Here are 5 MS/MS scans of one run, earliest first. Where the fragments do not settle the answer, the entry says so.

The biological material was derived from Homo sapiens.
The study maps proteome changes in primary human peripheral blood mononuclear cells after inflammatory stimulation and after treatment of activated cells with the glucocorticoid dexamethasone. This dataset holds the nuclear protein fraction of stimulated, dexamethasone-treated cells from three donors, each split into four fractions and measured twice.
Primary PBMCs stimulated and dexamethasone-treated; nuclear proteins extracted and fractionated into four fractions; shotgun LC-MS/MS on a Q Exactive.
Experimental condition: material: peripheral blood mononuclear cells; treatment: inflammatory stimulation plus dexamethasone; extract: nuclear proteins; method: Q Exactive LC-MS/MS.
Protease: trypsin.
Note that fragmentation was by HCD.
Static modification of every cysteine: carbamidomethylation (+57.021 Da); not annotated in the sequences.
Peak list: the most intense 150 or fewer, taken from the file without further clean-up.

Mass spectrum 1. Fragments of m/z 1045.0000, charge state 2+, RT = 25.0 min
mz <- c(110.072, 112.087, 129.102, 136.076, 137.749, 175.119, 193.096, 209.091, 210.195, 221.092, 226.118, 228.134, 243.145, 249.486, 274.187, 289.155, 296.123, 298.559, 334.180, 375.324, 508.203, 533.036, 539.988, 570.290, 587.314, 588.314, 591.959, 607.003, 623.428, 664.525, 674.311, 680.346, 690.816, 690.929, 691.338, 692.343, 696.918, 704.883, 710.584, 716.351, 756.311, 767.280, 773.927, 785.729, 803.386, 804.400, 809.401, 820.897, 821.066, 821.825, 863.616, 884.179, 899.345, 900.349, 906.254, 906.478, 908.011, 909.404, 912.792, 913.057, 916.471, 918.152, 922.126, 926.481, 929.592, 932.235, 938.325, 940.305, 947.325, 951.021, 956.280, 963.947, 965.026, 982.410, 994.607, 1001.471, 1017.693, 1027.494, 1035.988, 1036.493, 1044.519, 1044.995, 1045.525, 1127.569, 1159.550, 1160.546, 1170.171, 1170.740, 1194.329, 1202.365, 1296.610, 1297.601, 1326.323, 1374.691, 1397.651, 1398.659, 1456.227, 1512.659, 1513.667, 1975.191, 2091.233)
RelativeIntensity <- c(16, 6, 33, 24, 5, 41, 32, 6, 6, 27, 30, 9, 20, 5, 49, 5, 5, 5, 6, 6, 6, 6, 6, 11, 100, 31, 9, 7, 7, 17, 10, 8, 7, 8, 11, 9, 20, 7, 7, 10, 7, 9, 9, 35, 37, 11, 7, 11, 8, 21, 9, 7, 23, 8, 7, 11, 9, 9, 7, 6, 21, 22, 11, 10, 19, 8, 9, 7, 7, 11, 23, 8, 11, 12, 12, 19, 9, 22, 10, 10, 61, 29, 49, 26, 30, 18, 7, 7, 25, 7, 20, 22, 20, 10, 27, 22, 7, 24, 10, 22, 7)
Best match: GYLNKDTHDQLSEPSEVR picked at isotope +1
Probability: 0.70
Not ruled out: GYLN[+0.9840]KDTHDQLSEPSEVR [0.20]
Either deamidation, or the instrument picked a heavier isotope.
Protein's organism: Homo sapiens
Fragment annotation (top candidate): immonium H = 110.07, immonium R-NH3 = 112.09, immonium Y = 136.08, y1 = 175.12, a2 = 193.10, b2 = 221.09, y2 = 274.19, b3 = 334.18, y5-NH3 = 570.29, y5 = 587.31, y5 isotope = 588.31, b6-NH3 = 674.31, y12-NH3^2 = 690.82, b6 = 691.34, b6 isotope = 692.34, y6 = 716.35, y7 = 803.39, y14^2 = 820.90, y8 = 916.47, y9-NH3 = 1027.49, p-NH3^2 = 1035.99, p-NH3^2 isotope = 1036.49, y10 = 1159.55, y10 isotope = 1160.55, y11 = 1296.61, y12 = 1397.65, y12 isotope = 1398.66

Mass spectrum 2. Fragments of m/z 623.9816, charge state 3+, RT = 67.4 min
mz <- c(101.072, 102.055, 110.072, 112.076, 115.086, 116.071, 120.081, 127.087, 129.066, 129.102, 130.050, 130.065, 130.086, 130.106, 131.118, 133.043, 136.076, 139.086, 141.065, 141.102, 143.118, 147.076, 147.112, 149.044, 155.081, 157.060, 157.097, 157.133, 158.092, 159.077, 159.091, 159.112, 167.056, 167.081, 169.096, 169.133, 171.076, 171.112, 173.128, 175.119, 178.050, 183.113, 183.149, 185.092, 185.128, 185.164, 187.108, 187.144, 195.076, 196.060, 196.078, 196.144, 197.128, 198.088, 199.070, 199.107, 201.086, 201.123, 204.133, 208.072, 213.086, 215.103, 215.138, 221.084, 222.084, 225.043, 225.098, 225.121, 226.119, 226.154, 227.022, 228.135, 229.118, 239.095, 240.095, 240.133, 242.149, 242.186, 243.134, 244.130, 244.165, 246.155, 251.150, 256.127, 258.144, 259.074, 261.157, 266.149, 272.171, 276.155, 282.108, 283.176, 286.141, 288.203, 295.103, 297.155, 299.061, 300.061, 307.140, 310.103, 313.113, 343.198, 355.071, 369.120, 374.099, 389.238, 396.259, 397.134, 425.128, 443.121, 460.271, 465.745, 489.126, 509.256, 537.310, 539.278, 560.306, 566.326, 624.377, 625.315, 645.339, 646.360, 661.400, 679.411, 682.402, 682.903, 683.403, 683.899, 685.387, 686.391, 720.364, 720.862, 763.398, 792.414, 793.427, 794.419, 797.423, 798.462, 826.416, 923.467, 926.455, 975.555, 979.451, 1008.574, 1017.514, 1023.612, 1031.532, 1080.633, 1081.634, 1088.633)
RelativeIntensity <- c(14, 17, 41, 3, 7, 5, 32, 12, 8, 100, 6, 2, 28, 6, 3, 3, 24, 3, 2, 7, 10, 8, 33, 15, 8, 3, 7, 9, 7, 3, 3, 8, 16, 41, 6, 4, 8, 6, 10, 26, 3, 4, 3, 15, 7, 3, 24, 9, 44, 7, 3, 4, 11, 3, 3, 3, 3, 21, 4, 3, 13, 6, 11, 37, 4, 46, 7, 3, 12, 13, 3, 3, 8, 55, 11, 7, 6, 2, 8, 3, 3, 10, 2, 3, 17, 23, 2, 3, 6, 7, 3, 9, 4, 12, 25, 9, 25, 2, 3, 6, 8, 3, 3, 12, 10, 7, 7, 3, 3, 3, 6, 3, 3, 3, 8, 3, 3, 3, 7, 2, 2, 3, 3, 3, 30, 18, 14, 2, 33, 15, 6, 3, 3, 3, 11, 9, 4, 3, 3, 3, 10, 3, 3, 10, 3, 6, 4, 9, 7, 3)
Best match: EM[+15.9949]DDPSVGPKIPQALEK
Probability: 0.99
Not ruled out: none
Protein's organism: Homo sapiens
Fragment annotation: immonium Q = 101.07, a1 = 102.06, y1-H2O = 129.10, y1-NH3 = 130.09, y1 = 147.11, b2-CH4SO = 213.09, y2-H2O = 258.14, b2-H2O = 259.07, y2 = 276.16, y6^2 = 343.20, b3-H2O = 374.10, y3 = 389.24, y4 = 460.27, b4-H2O = 489.13, y13^2 = 682.40, y13^2 isotope = 682.90, y13^2 2nd isotope = 683.40, y13^2 3rd isotope = 683.90, y6 = 685.39, y6 isotope = 686.39, y15^2 = 797.42, y7 = 798.46, y9 = 1023.61, y10 = 1080.63, y10 isotope = 1081.63

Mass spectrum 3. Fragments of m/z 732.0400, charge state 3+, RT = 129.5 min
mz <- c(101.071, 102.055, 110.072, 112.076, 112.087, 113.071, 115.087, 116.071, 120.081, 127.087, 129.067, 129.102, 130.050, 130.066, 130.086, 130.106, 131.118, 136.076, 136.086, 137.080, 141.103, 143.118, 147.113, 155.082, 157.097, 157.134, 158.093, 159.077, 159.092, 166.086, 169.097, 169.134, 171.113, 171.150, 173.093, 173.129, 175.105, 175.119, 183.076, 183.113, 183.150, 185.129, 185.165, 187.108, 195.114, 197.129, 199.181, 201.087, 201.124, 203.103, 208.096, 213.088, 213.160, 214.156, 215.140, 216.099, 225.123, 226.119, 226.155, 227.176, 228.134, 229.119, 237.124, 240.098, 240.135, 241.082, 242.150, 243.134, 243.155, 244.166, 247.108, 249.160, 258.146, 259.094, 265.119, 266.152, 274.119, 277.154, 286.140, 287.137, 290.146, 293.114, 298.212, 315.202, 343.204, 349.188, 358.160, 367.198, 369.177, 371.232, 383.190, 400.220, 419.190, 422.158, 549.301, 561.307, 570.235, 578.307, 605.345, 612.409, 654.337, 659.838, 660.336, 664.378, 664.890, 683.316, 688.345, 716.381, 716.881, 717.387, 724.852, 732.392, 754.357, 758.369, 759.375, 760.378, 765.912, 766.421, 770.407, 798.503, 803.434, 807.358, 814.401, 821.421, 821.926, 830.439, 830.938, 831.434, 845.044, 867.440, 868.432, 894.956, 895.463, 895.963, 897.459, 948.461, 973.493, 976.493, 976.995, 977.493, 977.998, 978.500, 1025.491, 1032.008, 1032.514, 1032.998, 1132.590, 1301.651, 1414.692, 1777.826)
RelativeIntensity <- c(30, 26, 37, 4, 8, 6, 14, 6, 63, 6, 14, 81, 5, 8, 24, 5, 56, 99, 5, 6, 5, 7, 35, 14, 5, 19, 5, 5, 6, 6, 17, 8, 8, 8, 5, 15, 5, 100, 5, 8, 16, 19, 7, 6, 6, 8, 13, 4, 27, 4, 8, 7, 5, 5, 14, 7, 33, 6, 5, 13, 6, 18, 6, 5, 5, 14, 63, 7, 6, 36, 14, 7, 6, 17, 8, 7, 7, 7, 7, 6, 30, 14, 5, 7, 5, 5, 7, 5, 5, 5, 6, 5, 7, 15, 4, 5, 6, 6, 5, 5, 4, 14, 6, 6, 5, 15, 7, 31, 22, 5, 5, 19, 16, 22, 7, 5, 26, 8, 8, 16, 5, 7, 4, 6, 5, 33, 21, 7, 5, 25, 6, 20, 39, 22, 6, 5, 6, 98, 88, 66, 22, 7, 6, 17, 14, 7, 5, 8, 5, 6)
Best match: IQYEEVLYIQRPIEEDR picked at isotope +1
Probability: 0.75
Not ruled out: IQ[+0.9840]YEEVLYIQRPIEEDR [0.10]
Either deamidation, or the instrument picked a heavier isotope.
Protein's organism: Homo sapiens
Fragment annotation (top candidate): immonium Q = 101.07, immonium E = 102.06, immonium R-NH3 = 112.09, immonium Y = 136.08, immonium Y isotope = 137.08, y1-NH3 = 158.09, y1 = 175.12, a2 = 214.16, b2-NH3 = 225.12, b2 = 242.15, b2 isotope = 243.16, y2 = 290.15, internal EEV = 358.16, y3 = 419.19, internal YEE = 422.16, y9^2 = 578.31, y10^2 = 659.84, y10^2 isotope = 660.34, y11^2 = 716.38, y11^2 isotope = 716.88, y11^2 2nd isotope = 717.39, y6 = 758.37, y6 isotope = 759.38, y6 2nd isotope = 760.38, y12^2 = 765.91, y12^2 isotope = 766.42, y13-H2O^2 = 821.42, y13-H2O^2 isotope = 821.93, y13^2 = 830.44, y13^2 isotope = 830.94, y13^2 2nd isotope = 831.43, y14^2 = 894.96, y14^2 isotope = 895.46, y14^2 2nd isotope = 895.96, y15^2 = 976.49, y15^2 isotope = 977.00, y15^2 2nd isotope = 977.49, y15^2 3rd isotope = 978.00, y8-NH3 = 1025.49, y16-NH3^2 = 1032.01, y16-NH3^2 isotope = 1032.51, y10-NH3 = 1301.65

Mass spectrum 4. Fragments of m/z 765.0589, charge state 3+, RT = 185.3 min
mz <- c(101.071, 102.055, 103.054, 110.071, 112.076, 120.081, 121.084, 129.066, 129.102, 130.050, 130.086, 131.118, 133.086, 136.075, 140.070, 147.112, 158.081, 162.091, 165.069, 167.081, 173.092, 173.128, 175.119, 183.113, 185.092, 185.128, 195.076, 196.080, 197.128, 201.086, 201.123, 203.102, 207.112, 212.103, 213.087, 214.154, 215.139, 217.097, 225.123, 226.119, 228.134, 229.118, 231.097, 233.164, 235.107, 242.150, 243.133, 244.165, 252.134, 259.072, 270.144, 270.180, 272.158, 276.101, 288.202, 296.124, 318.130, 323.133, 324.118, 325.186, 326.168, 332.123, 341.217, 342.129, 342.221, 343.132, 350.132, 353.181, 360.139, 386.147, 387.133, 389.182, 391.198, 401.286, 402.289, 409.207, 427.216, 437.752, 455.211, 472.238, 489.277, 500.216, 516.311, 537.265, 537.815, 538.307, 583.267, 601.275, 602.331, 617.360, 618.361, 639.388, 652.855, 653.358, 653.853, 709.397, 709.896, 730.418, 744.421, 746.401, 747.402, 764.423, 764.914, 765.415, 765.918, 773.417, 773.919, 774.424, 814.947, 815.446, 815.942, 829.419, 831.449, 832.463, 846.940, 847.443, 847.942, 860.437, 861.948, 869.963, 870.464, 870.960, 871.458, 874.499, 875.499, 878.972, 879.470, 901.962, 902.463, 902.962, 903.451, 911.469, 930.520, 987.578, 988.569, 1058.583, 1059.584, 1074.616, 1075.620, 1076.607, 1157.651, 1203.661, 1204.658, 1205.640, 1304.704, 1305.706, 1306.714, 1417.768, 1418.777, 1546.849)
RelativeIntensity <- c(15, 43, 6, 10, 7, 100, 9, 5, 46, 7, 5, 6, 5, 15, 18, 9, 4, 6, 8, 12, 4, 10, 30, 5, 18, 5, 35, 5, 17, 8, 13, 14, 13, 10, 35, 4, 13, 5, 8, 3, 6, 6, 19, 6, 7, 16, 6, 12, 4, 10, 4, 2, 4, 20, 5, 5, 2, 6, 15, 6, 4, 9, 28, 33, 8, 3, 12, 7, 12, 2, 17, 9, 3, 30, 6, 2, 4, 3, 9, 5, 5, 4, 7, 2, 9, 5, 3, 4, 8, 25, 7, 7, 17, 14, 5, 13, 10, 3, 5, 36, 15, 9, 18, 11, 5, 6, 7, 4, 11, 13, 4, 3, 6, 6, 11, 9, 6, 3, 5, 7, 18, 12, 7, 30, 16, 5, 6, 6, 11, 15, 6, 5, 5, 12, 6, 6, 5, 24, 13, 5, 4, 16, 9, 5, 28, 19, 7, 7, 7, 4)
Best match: ETELQM[+15.9949]QLTESLKETDLLR
Probability: 0.99
Not ruled out: none
Protein's organism: Homo sapiens
Fragment annotation: immonium Q = 101.07, a1 = 102.06, y1 = 175.12, a2 = 203.10, b2-H2O = 213.09, b2 = 231.10, y2 = 288.20, internal TES = 318.13, b3-H2O = 342.13, b3-H2O isotope = 343.13, b3 = 360.14, internal LQM[+15.9949] = 389.18, y3 = 401.29, y3 isotope = 402.29, y7^2 = 437.75, b4-H2O = 455.21, internal TELQ = 472.24, y4 = 516.31, y9^2 = 537.82, b5-H2O = 583.27, b5 = 601.28, y10^2 = 602.33, y5 = 617.36, y5 isotope = 618.36, y11^2 = 652.86, y11^2 isotope = 653.36, y12^2 = 709.40, y12^2 isotope = 709.90, y6 = 746.40, y6 isotope = 747.40, y13^2 = 773.42, y13^2 isotope = 773.92, y13^2 2nd isotope = 774.42, y14-CH4SO^2 = 814.95, y14-CH4SO^2 isotope = 815.45, y14-CH4SO^2 2nd isotope = 815.94, y14^2 = 846.94, y14^2 isotope = 847.44, y14^2 2nd isotope = 847.94, y7 = 874.50, y7 isotope = 875.50, y15-H2O^2 = 901.96, y15-NH3^2 = 902.46, y15-NH3^2 isotope = 902.96, y8 = 987.58, y9 = 1074.62, y9 isotope = 1075.62, y10 = 1203.66, y10 isotope = 1204.66, y11 = 1304.70, y11 isotope = 1305.71, y11 2nd isotope = 1306.71, y12 = 1417.77, y12 isotope = 1418.78

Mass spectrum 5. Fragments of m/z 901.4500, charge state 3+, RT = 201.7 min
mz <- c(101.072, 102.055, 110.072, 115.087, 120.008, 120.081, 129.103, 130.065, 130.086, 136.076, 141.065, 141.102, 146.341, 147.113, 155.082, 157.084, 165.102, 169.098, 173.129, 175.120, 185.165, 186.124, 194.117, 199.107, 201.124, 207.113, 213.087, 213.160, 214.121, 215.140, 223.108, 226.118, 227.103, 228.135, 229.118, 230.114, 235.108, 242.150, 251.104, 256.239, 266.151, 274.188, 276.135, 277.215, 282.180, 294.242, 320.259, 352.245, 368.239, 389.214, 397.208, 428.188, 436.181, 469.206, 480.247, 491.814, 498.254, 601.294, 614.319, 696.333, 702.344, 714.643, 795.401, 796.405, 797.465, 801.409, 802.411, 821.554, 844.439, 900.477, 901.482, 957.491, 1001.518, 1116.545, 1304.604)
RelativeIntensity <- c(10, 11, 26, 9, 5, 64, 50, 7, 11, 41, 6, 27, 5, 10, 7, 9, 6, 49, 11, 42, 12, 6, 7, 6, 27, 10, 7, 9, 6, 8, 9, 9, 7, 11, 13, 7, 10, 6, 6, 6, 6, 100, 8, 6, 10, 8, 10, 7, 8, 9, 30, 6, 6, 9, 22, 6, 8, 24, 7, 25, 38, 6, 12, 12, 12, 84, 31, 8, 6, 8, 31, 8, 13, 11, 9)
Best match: YAFQPENQIN[+0.9840]VPALDTVVTPDDVR
Probability: 0.30
Not ruled out: YAFQPEN[+0.9840]QINVPALDTVVTPDDVR [0.25]; YAFQ[+0.9840]PENQINVPALDTVVTPDDVR [0.15]; YAFQPENQ[+0.9840]INVPALDTVVTPDDVR [0.15]
Localization is not certain.
Protein's organism: Homo sapiens
Fragment annotation (top candidate): immonium Q = 101.07, immonium E = 102.06, immonium F = 120.08, immonium Y = 136.08, y1 = 175.12, a2 = 207.11, b2 = 235.11, y2 = 274.19, internal PAL = 282.18, y3 = 389.21, internal PALD = 397.21, internal QPEN = 469.21, internal PALDT = 498.25, y5 = 601.29, y6 = 702.34, y7 = 801.41, y7 isotope = 802.41, y9 = 1001.52, y10 = 1116.55